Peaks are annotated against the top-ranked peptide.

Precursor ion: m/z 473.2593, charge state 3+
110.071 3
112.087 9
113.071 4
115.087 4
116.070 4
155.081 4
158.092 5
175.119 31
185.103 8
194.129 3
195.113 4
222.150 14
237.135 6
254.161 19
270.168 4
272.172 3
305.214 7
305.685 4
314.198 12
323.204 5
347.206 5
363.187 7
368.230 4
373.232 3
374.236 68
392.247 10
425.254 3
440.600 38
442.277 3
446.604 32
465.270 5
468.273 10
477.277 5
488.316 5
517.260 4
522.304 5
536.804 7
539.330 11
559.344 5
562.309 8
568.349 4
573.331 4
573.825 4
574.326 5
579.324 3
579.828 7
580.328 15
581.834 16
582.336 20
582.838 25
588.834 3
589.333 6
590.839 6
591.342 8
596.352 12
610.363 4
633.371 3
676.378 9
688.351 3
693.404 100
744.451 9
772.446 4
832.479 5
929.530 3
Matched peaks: 175.119 (y1 +R); 442.277 (y4 +GPL); 539.330 (y5 +P); 270.168 (y5++); 596.352 (y6 +G); 693.404 (y7 +P); 347.206 (y7++); 425.254 (y8++ +R); 363.187 (b3++ +[TMTpro]-S[Phospho]PR); 517.260 (b7++); 158.092 (y1-NH3); 368.230 (y3-NH3); 522.304 (y5-NH3); 579.324 (y6-NH3); 676.378 (y7-NH3); 832.479 (y8-NH3); 929.530 (y9-NH3); 465.270 (y9-NH3++); 314.198 (b3-H3PO4++); 468.273 (b7-H3PO4++); 440.600 (prec-H3PO4+++); 155.081 (int PG); 254.161 (int PR); 562.309 (int PRPGPG); 112.087 (imm. R-NH3); 305.214 (cleaved tag)
Proposed sequence: [TMTpro]-S[Phospho]PRPGPGPLR (99%)
Mods: a TMTpro tag on the N-terminus and phosphorylation on S1
Chemical formula: C53[13C]7H102N17[15N]2O18P
Monoisotopic mass: 1416.7563 Da
Mass error: -0.2 ppm
Cleavages seen: 7 of 9
Neutral mass: 1416.756 Da
Specificity: one end was not made by the enzyme
Residues whose order the peaks leave open: S1-P2, P8-L9

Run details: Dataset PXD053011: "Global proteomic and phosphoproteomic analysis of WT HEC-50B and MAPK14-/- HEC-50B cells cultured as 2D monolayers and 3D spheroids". Taxonomy: Homo sapiens. Sample details: strain: HEC-50B; material: cells; time: 12 days culture; extract: phosphopeptides (Fe-NTA enrichment); mixed conditions: wild type and MAPK14 knockout, 2D monolayer and 3D spheroid; fraction: 1. enzyme=trypsin. How were the spectra acquired? On Orbitrap Exploris 480, using HCD.